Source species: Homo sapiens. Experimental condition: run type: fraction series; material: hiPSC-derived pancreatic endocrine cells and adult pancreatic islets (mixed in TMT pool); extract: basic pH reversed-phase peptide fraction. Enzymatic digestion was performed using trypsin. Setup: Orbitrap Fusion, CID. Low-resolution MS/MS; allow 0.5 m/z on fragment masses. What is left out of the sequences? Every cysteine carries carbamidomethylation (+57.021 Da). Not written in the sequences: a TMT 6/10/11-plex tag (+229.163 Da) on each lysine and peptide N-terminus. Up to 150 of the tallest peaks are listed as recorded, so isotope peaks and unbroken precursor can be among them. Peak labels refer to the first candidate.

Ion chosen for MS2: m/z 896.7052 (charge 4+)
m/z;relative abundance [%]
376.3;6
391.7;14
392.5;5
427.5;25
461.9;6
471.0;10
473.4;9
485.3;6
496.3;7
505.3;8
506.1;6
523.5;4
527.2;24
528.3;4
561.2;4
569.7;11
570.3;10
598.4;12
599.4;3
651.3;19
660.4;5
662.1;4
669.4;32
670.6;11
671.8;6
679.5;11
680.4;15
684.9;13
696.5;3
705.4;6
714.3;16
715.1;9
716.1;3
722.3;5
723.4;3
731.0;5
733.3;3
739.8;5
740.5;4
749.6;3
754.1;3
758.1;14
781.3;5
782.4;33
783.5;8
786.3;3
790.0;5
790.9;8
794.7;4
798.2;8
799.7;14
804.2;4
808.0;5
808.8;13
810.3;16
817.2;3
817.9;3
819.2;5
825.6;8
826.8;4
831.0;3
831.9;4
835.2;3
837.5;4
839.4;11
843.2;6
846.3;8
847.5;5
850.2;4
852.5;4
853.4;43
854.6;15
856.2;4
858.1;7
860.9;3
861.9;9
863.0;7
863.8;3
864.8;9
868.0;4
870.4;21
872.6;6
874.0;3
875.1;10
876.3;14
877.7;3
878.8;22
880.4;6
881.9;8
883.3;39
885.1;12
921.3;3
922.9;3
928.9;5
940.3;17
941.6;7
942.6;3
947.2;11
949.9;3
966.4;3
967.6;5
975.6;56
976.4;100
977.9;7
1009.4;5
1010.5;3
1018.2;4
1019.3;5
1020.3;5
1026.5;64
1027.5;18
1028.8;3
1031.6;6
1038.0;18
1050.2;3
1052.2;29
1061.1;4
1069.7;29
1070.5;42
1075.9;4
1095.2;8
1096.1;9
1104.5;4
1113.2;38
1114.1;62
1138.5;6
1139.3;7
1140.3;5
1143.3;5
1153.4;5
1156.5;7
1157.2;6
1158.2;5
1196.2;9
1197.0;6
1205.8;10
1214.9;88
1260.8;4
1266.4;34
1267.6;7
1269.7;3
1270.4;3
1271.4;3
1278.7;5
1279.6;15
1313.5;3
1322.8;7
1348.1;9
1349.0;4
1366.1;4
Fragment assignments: {"376.3": "y1", "473.4": "y2", "485.3": "b3", "598.4": "b4", "599.4": "b4 M+1", "651.3": "b5-H2O", "669.4": "b5", "670.6": "b5 M+1", "684.9": "y13^3+", "782.4": "b6", "783.5": "b6 M+1", "810.3": "y17^3+", "853.4": "b7", "940.3": "b8", "1026.5": "y13^2+", "1113.2": "y15^2+", "1214.9": "y17^2+"}
ID: LAALALASSEN(+0.98)SSSTPEECEEMSEKPK
Reliability: 0.55
Runners-up: LAALALASSENSSSTPEECEEMSEKPK picked at isotope +1 (prob. 0.05); anything else (prob. 0.40)
Either deamidation, or the instrument picked a heavier isotope.